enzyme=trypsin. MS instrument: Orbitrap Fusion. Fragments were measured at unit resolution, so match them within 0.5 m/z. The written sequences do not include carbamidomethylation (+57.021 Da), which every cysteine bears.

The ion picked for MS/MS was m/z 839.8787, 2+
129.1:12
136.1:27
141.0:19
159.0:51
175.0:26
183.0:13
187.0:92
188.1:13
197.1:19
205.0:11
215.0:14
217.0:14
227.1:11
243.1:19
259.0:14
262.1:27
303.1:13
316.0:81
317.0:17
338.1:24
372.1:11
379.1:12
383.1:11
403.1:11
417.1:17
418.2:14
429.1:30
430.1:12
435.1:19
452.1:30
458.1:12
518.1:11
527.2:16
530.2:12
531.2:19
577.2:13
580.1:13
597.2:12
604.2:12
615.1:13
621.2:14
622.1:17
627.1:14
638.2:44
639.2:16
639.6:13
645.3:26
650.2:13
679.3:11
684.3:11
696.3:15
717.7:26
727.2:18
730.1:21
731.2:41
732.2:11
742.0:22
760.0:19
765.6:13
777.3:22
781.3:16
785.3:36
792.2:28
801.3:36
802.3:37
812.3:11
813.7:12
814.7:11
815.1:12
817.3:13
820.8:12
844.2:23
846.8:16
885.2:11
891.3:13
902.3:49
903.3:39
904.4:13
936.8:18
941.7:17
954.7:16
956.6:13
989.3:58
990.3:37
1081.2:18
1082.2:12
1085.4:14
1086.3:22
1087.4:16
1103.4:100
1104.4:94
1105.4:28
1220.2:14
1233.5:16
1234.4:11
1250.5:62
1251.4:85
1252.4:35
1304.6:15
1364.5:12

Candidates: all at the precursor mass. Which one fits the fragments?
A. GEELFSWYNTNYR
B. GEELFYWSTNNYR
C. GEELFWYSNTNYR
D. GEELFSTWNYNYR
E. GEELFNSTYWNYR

E = GEELFNSTYWNYR. Ion types: b and y; matched: 8 for A, 8 for B, 8 for C, 10 for D and 13 for E.

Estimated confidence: almost certain, 99%
Marked peaks: 136.1 imm(Y); 175.0 y1; 187.0 b2; 316.0 b3; 338.1 y2; 429.1 b4; 430.1 b4 M+1; 435.1 y3-NH3; 452.1 y3; 621.2 y4-NH3; 638.2 y4; 639.2 y4 M+1; 777.3 b7; 801.3 y5; 902.3 y6; 989.3 y7; 990.3 y7 M+1; 1085.4 y8-H2O; 1086.3 y8-NH3; 1087.4 y8-NH3 M+1; 1103.4 y8; 1233.5 y9-NH3; 1234.4 y9-NH3 M+1; 1250.5 y9